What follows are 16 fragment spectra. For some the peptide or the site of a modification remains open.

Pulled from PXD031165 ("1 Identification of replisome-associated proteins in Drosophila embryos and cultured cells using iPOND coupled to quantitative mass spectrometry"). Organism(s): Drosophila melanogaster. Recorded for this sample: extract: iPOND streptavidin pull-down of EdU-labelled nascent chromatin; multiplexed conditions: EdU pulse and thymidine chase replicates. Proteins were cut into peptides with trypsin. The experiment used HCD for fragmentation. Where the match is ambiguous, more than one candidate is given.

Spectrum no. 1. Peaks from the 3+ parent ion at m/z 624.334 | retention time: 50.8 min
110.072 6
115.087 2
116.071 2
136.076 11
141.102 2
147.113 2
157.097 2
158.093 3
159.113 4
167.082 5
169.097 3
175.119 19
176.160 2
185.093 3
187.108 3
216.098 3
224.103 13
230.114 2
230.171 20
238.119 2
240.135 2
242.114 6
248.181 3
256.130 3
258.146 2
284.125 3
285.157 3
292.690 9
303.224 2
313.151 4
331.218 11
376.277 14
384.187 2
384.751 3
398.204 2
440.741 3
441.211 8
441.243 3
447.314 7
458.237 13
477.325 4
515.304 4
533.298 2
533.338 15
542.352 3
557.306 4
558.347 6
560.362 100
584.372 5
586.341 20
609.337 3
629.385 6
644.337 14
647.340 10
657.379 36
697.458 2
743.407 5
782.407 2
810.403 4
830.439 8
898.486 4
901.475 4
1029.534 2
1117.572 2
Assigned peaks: 175.119 y1, 458.237 y4, 557.306 y5, 644.337 y6, 743.407 y7, 830.439 y8, 901.475 y9, 1029.534 y11, 331.218 b1, 515.304 b3, 586.341 b4, 657.379 b5, 898.486 b8, 158.093 y1-NH3, 441.211 y4-NH3, 303.224 a1, 558.347 a4, 629.385 a5, 216.098 internal SGA, 224.103 internal PSG-H2O, 230.114 internal SAA, 238.119 internal PSA-H2O, 240.135 internal AAP, 242.114 internal PSG, 256.130 internal PSA, 258.146 internal ASV, 284.125 internal PAD, 313.151 internal APSG, 384.187 internal PSGAA, 230.171 cleaved tag
Candidates, best first:
1) (tmt)-TPSAAPSGAASVSVPADR at M+1 (0.99)

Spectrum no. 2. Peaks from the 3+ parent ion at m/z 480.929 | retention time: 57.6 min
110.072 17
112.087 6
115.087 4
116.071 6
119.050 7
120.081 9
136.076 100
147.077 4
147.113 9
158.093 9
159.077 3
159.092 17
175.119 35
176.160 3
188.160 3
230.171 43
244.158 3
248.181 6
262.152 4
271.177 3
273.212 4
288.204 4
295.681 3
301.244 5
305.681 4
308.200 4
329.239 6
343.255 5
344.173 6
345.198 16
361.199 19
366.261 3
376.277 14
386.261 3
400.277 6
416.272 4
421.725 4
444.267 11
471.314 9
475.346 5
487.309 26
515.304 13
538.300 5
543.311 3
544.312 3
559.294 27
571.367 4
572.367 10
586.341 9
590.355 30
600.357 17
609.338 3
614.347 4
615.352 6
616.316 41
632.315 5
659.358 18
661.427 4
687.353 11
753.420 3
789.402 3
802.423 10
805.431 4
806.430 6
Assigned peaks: 175.119 y1, 288.204 y2, 538.300 y4, 609.338 y5, 329.239 b1, 386.261 b2, 515.304 b3, 586.341 b4, 158.093 y1-NH3, 271.177 y2-NH3, 301.244 a1, 487.309 a3, 112.087 immonium R-NH3, 136.076 immonium Y, 230.171 cleaved tag
Candidates, best first:
1) (tmt)-VGEAASSASYLR at M+1 (0.99)

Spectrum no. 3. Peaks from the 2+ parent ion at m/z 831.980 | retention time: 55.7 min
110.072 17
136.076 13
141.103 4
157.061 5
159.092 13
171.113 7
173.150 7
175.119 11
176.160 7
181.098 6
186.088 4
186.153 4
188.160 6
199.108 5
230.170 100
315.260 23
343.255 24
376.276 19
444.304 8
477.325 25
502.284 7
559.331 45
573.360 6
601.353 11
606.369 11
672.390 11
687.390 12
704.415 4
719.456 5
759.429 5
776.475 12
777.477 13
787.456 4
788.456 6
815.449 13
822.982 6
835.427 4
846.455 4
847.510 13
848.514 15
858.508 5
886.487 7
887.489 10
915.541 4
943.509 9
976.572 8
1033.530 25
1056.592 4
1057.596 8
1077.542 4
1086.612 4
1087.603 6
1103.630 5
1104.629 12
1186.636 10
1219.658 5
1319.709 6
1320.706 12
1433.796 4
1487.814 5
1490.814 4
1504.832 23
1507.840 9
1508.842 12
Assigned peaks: 376.276 y1, 477.325 y2, 606.369 y3, 719.456 y4, 776.475 y5, 847.510 y6, 1103.630 y8, 1319.709 y10, 343.255 b1, 444.304 b2, 559.331 b3, 687.390 b4, 815.449 b5, 886.487 b6, 943.509 b7, 1056.592 b8, 1086.612 y8-NH3, 315.260 a1, 787.456 a5, 230.170 cleaved tag, 777.477 y5+i, 788.456 a5+i, 848.514 y6+i, 887.489 b6+i, 1057.596 b8+i, 1104.629 y8+i, 1320.706 y10+i
Candidates, best first:
1) (tmt)-ITDQQAGLETK(tmt) at M+1 (0.99)

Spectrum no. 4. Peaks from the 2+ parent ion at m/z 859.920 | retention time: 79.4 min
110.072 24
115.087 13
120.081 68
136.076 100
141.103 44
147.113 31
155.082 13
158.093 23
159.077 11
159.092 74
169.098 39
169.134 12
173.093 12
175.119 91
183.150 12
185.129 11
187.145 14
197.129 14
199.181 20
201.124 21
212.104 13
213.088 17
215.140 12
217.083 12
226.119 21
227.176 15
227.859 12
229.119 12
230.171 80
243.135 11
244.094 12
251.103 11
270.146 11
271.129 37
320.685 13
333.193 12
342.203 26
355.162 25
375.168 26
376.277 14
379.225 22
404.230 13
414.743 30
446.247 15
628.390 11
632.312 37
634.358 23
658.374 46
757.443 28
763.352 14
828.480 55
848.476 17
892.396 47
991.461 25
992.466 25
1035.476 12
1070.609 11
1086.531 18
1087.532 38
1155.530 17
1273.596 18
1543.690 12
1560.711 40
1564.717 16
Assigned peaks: 175.119 y1, 1086.531 y8, 446.247 b2, 632.312 b4, 763.352 b5, 892.396 b6, 991.461 b7, 158.093 y1-NH3, 120.081 immonium F, 136.076 immonium Y, 230.171 cleaved tag, 992.466 b7+i, 1087.532 y8+i
Candidates, best first:
1) (tmt)-SEADMEVYLFER at M+1 (0.99)

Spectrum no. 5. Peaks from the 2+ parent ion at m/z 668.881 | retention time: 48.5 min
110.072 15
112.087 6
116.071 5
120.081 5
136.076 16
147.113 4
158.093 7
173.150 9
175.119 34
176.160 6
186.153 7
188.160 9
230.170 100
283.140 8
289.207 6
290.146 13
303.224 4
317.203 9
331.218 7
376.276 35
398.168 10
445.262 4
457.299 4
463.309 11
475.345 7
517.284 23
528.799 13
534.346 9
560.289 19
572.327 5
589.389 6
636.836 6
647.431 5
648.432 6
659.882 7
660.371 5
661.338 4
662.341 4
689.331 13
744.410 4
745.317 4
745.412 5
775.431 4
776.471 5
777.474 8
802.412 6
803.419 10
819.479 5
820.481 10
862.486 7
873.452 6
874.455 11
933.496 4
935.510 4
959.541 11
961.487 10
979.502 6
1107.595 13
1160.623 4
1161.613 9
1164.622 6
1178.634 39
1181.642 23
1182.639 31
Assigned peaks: 376.276 y1, 463.309 y2, 534.346 y3, 647.431 y4, 776.471 y5, 317.203 b1, 445.262 b2, 560.289 b3, 689.331 b4, 802.412 b5, 873.452 b6, 289.207 a1, 661.338 a4, 230.170 cleaved tag, 648.432 y4+i, 662.341 a4+i, 777.474 y5+i, 803.419 b5+i, 874.455 b6+i
Candidates, best first:
1) (tmt)-SQDELASK(tmt) at M+1 (0.99)

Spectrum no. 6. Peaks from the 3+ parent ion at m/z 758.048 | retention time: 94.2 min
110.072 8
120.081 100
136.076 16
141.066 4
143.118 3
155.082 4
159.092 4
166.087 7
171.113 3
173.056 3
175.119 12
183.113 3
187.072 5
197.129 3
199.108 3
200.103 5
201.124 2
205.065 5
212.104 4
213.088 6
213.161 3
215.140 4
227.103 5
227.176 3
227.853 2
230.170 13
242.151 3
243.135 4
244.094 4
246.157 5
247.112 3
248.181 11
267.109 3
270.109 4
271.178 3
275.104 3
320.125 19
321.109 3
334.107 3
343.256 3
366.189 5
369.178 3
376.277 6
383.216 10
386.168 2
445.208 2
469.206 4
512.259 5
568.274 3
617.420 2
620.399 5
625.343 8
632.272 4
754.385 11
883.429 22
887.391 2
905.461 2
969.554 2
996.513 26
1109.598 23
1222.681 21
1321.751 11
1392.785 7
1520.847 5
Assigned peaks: 175.119 y1, 246.157 y2, 383.216 y3, 512.259 y4, 625.343 y5, 754.385 y6, 883.429 y7, 996.513 y8, 1109.598 y9, 1222.681 y10, 1321.751 y11, 1392.785 y12, 1520.847 y14, 173.056 b2, 320.125 b3, 366.189 y3-NH3, 887.391 b10-CH4SO, 143.118 internal AV-CO, 171.113 internal AV, 187.072 internal GE, 200.103 internal GAA, 205.065 internal M(ox)G, 213.161 internal VL, 215.140 internal LE-CO, 227.176 internal LL, 242.151 internal AAV, 243.135 internal LE, 244.094 internal GEG, 247.112 internal VM(ox), 267.109 internal EH, 334.107 internal M(ox)GE, 110.072 immonium H, 120.081 immonium F
Candidates, best first:
1) DGFVM(ox)GEGAAVLLLEELEHAR (0.99)

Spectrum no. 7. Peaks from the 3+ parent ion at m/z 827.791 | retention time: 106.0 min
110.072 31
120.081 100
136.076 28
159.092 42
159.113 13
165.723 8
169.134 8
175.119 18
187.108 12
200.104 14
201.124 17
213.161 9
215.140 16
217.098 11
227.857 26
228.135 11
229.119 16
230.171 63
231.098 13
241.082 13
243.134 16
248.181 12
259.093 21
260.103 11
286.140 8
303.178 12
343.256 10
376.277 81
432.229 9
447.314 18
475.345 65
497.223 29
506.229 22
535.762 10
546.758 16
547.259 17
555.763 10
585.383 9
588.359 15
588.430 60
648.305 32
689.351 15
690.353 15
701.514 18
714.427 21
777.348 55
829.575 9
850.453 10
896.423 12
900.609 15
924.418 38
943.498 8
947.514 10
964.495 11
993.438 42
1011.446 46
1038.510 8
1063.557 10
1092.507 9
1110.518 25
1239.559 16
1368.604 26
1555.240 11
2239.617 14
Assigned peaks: 376.277 y1, 475.345 y2, 588.430 y3, 701.514 y4, 829.575 y5, 900.609 y6, 432.229 b2, 648.305 b4, 777.348 b5, 924.418 b6, 1011.446 b7, 1110.518 b8, 1239.559 b9, 1368.604 b10, 993.438 b7-H2O, 1092.507 b8-H2O, 896.423 a6, 159.113 internal SV-CO, 187.108 internal SV, 200.104 internal AQ, 201.124 internal VE-CO, 213.161 internal LV, 215.140 internal EL-CO, 229.119 internal VE, 231.098 internal EE-CO, 241.082 internal EE-H2O, 243.134 internal EL, 259.093 internal EE, 120.081 immonium F, 230.171 cleaved tag
Candidates, best first:
1) (tmt)-SDTDEFSVEELVAQLLVK(tmt) at M+1 (0.99)

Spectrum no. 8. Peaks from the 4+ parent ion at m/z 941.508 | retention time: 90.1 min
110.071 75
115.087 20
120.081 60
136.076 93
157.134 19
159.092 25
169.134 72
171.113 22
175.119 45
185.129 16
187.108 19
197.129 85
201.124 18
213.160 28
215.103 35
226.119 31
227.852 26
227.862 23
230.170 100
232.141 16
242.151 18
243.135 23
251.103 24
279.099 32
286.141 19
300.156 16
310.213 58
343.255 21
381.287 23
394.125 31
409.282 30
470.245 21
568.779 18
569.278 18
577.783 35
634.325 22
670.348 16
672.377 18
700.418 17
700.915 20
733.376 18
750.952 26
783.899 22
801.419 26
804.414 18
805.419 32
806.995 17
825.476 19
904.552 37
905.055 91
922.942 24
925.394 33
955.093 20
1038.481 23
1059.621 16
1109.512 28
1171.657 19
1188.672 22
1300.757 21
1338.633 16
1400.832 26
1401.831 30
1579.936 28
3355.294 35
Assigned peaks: 175.119 y1, 1059.621 y7, 1300.757 y9, 700.418 y10^2, 904.552 y14^2, 215.103 b2, 925.394 b8, 1038.481 b9, 1109.512 b10, 187.108 a2, 242.151 internal VAA, 286.141 internal DVA, 300.156 internal ALD, 310.213 internal PVL, 394.125 internal DYD, 409.282 internal VPVL, 110.071 immonium H, 136.076 immonium Y, 230.170 cleaved tag, 700.915 y10^2+i
Candidates, best first:
1) VDIDEHSELALDYDVAAVPVLVVLQNGK(tmt)EVQR (0.90)

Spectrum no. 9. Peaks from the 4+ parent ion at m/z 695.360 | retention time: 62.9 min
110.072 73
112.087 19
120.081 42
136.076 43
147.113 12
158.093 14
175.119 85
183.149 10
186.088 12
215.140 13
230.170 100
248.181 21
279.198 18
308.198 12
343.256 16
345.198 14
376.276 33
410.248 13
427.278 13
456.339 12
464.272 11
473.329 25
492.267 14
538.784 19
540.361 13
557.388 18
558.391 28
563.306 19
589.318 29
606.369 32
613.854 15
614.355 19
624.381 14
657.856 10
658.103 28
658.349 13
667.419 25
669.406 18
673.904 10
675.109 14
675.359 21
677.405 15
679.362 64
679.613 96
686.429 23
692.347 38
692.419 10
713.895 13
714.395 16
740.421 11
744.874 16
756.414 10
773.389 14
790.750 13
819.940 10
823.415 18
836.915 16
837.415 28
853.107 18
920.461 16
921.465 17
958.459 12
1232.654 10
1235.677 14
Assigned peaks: 175.119 y1, 557.388 y4, 279.198 y4^2, 686.429 y5, 613.854 y10^2, 713.895 y12^2, 345.198 b1, 492.267 b2, 563.306 b3, 692.347 b4, 920.461 b6, 538.784 b7^2, 158.093 y1-NH3, 427.278 y3-NH3, 540.361 y4-NH3, 669.406 y5-NH3, 464.272 a2, 112.087 immonium R-NH3, 120.081 immonium F, 230.170 cleaved tag, 558.391 y4+i, 614.355 y10^2+i, 714.395 y12^2+i, 921.465 b6+i
Candidates, best first:
1) (tmt)-DFAEIDRQM(ox)AEGQQNLELIRR at M+1 (0.98)

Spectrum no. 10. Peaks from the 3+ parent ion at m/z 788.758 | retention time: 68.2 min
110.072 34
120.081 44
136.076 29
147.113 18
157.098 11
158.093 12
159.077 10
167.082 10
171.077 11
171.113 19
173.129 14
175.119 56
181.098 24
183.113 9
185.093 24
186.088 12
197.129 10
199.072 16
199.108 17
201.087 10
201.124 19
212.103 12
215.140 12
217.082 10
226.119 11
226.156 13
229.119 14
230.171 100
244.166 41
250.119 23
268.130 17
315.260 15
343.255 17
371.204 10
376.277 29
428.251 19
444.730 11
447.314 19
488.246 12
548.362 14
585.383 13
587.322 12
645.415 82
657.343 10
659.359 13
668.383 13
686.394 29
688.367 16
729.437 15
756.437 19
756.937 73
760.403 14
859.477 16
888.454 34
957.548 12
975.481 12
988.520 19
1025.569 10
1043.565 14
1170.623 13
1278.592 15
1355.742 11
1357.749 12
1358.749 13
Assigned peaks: 376.277 y1, 447.314 y2, 548.362 y3, 645.415 y4, 587.322 b3, 688.367 b4, 888.454 b6, 975.481 b7, 1278.592 b10, 230.171 cleaved tag
Candidates, best first:
1) (tmt)-DELTAESSSEVVELPTAK(tmt) at M+1 (0.99)

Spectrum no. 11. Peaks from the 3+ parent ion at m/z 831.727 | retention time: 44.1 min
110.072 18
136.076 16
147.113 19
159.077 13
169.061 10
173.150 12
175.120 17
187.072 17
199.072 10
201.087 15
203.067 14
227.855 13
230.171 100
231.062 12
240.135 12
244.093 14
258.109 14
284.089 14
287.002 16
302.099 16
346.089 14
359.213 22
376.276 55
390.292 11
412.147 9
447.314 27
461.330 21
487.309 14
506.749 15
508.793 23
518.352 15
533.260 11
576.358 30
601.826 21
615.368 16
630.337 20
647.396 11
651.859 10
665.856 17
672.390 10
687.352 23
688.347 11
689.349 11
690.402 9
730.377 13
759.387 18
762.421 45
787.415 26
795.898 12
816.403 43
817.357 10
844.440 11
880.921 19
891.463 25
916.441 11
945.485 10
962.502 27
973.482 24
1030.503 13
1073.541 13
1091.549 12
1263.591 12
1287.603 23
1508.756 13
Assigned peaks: 376.276 y1, 447.314 y2, 576.358 y3, 762.421 y5, 891.463 y6, 962.502 y7, 1091.549 y8, 1263.591 y10, 487.309 b2, 615.368 b4, 672.390 b5, 787.415 b6, 844.440 b7, 973.482 b8, 1030.503 b9, 1287.603 b12, 1073.541 y8-H2O, 506.749 b9-H2O^2, 945.485 a8, 244.093 internal AGD, 258.109 internal EGA, 284.089 internal DGE-H2O, 302.099 internal DGE, 230.171 cleaved tag
Candidates, best first:
1) K(tmt)EGAGDGEGAEGDEAEGEEAK(tmt) (0.99)

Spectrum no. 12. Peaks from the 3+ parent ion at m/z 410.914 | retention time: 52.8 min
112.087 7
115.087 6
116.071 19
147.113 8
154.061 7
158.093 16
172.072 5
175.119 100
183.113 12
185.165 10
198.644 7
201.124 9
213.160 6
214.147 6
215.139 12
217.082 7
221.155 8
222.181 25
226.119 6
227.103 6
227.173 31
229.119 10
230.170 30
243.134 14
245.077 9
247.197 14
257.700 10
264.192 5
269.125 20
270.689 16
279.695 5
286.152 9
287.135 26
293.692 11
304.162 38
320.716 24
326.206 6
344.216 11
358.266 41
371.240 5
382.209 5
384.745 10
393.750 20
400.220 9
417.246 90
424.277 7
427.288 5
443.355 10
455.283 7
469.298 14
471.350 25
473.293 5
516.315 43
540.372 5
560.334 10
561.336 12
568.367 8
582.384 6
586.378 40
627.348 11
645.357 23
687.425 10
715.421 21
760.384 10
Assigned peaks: 175.119 y1, 304.162 y2, 417.246 y3, 516.315 y4, 645.357 y5, 760.384 y6, 358.266 b1, 471.350 b2, 586.378 b3, 293.692 b3^2, 715.421 b4, 158.093 y1-NH3, 286.152 y2-H2O, 287.135 y2-NH3, 400.220 y3-NH3, 627.348 y5-H2O, 227.173 b2-H2O^2, 568.367 b3-H2O, 455.283 b6-H2O^2, 443.355 a2, 687.425 a4, 185.165 internal VI-CO, 201.124 internal LD-CO, 213.160 internal VI, 215.139 internal IE-CO, 217.082 internal DE-CO, 229.119 internal LD, 243.134 internal IE, 245.077 internal DE, 112.087 immonium R-NH3, 230.170 cleaved tag
Candidates, best first:
1) (tmt)-KLDEVIER (0.50)
2) K(tmt)LDEVIER (0.45)
Same sequence; the site is what is uncertain.

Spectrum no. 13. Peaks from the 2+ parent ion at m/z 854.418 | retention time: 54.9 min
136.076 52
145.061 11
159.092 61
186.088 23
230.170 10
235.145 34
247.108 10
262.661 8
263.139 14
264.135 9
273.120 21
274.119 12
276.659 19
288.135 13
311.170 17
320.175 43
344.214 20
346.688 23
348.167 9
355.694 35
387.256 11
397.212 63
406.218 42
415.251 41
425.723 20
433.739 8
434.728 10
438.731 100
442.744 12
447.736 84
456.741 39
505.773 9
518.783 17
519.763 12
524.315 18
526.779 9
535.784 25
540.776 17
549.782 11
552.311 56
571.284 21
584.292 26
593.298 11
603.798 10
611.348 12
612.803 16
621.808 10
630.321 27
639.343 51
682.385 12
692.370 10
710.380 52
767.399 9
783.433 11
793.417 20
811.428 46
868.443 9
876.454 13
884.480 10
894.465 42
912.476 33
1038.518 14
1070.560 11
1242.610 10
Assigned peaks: 344.214 b1, 415.251 b2, 552.311 b3, 639.343 b4, 710.380 b5, 811.428 b6, 912.476 b7, 456.741 b7^2, 549.782 b8^2, 593.298 b9^2, 1242.610 b10, 621.808 b10^2, 692.370 b5-H2O, 793.417 b6-H2O, 894.465 b7-H2O, 447.736 b7-H2O^2, 540.776 b8-H2O^2, 584.292 b9-H2O^2, 612.803 b10-H2O^2, 387.256 a2, 524.315 a3, 611.348 a4, 682.385 a5, 783.433 a6, 884.480 a7, 145.061 internal SG, 186.088 internal GQ, 235.145 internal YV-CO, 263.139 internal YV, 273.120 internal SGQ, 274.119 internal WS, 288.135 internal TW, 136.076 immonium Y, 159.092 immonium W, 230.170 cleaved tag
Candidates, best first:
1) (tmt)-NAHSATTWSGQYVG (0.99)

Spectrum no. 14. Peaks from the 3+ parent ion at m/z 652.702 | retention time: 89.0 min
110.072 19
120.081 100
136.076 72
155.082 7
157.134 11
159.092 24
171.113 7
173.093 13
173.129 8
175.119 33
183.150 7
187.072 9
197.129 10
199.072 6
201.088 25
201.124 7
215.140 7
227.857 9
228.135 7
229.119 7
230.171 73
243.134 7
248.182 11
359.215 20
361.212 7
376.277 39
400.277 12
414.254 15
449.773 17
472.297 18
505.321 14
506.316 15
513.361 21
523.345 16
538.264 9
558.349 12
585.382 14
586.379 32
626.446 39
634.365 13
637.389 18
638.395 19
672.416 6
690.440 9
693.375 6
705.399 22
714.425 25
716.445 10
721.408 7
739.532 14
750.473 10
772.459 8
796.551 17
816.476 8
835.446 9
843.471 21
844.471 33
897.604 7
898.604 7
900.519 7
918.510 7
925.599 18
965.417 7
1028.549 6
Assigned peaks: 376.277 y1, 523.345 y2, 637.389 y3, 750.473 y4, 359.215 b1, 472.297 b2, 585.382 b3, 714.425 b4, 843.471 b5, 506.316 y2-NH3, 120.081 immonium F, 230.171 cleaved tag, 638.395 y3+i, 844.471 b5+i
Candidates, best first:
1) (tmt)-EILEEFSQINFK(tmt) at M+1 (0.99)

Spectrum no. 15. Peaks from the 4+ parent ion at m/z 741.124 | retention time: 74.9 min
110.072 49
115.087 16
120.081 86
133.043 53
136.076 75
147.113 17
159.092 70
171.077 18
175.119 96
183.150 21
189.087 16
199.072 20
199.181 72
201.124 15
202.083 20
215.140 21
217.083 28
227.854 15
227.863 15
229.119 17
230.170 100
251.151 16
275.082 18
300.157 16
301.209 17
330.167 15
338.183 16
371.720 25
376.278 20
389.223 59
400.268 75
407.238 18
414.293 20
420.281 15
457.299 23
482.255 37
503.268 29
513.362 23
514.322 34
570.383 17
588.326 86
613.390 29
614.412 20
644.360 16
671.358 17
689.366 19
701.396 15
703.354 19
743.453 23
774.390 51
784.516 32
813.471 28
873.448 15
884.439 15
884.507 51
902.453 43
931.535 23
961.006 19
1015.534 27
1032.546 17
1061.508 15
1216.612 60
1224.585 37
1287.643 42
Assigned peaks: 175.119 y1, 338.183 y2, 588.326 y4, 703.354 y5, 774.390 y6, 902.453 y7, 1015.534 y8, 1287.643 y11, 873.448 b13^2, 884.439 y7-H2O, 199.181 a2, 330.167 internal SEI, 644.360 internal NGDK(tmt), 110.072 immonium H, 133.043 immonium C(cam), 136.076 immonium Y, 159.092 immonium W, 230.170 cleaved tag
Candidates, best first:
1) LLC(cam)NGDK(tmt)WESEIASNLQADHLYR (0.90)

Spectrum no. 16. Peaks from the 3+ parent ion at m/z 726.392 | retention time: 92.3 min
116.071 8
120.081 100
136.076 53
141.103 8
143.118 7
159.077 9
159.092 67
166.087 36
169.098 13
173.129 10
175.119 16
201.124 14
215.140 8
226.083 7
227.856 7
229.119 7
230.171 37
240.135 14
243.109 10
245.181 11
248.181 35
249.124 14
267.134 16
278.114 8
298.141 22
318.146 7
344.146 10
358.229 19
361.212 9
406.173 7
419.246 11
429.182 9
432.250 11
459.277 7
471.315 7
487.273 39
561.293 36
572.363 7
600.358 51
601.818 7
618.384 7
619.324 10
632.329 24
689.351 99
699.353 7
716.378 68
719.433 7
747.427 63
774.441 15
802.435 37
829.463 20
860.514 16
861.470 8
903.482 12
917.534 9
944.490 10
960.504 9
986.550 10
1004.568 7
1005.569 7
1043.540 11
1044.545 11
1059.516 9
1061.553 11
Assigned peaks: 175.119 y1, 419.246 y3, 619.324 y5, 716.378 y6, 829.463 y7, 944.490 y8, 1059.516 y9, 358.229 b1, 487.273 b2, 600.358 b3, 747.427 b4, 860.514 b5, 917.534 b6, 1004.568 b7, 699.353 y6-NH3, 986.550 b7-H2O, 459.277 a2, 572.363 a3, 719.433 a4, 298.141 internal PAE, 344.146 internal LDD, 429.182 internal PAEM, 120.081 immonium F, 230.171 cleaved tag, 1005.569 b7+i
Candidates, best first:
1) (tmt)-QEIFLGSLDDIPAEMLR at M+1 (0.99)